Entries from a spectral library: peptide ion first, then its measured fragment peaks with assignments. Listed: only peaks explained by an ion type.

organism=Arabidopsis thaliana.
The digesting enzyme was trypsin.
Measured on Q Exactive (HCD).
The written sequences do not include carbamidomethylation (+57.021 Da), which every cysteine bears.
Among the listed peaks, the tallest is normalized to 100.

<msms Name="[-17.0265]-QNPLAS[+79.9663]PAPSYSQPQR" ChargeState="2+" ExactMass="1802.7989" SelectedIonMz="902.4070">
<masses>175.119 183.149 211.144 282.181 295.140 323.135 336.095 383.203 400.230 407.133 408.224 419.192 436.219 481.737 507.256 528.289 565.783 576.277 600.296 615.321 617.270 635.812 649.284 673.330 740.881 744.367 778.385 789.869 842.343 853.418 865.418 928.453 944.455 945.453 962.469 1033.508 1091.517 1130.559 1199.580 1270.618 1279.551 1297.557 1306.605 1368.595</masses>
<heights>10 6 2 2 9 42 7 2 56 4 23 2 50 5 13 9 3 26 3 19 4 22 3 24 21 27 8 27 5 51 5 2 2 3 100 14 2 53 16 25 3 21 3 10</heights>
<ion>"y1" "int. PL-CO" "int. PL" "int. PLA" "a3" "b3" "int. AS[+79.9663]P" "y3-NH3" "y3" "int. AS[+79.9663]PA" "a4" "b4-NH3" "b4" "y8++" "b5" "y4" "y10++" "b6-H3PO4" "y11-H3PO4++" "y5" "int. PLAS[+79.9663]PA" "y12-H3PO4++" "y11++" "b7-H3PO4" "y14-H3PO4++" "b8-H3PO4" "y6" "y14++" "b8" "precursor-H3PO4++" "y7" "b10-H3PO4" "y8-H2O" "y8-H2O isotope" "y8" "y9" "b11-H3PO4" "y10" "y11-H3PO4" "y12-H3PO4" "y11-H2O" "y11" "b13-H3PO4" "y12"</ion>
</msms>
Posterior probability: 0.99

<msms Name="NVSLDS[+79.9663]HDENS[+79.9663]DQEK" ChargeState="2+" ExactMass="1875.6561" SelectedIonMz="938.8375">
<masses>186.123 214.119 276.155 283.139 301.151 387.185 396.225 404.213 529.263 588.260 683.232 702.306 783.292 831.343 832.264 850.360 889.846 929.832 930.319 946.374 948.336 979.410 1077.384 1365.458 1565.584</masses>
<heights>11 9 3 3 2 2 2 3 2 2 3 3 13 2 2 4 100 6 14 3 2 2 2 3 2</heights>
<ion>"a2" "b2" "y2" "b3-H2O" "b3" "y3-NH3" "b4-H2O" "y3" "b5" "y5-H3PO4" "y11-H3PO4++" "y6-H3PO4" "y13-H3PO4++" "y7-H3PO4" "y13++" "b8-H3PO4" "precursor-H3PO4++" "precursor-H2O++" "precursor-NH3++" "y8-H3PO4" "b8" "b9-H3PO4" "b9" "y11-H3PO4" "y13-H3PO4"</ion>
</msms>
Posterior probability: 0.99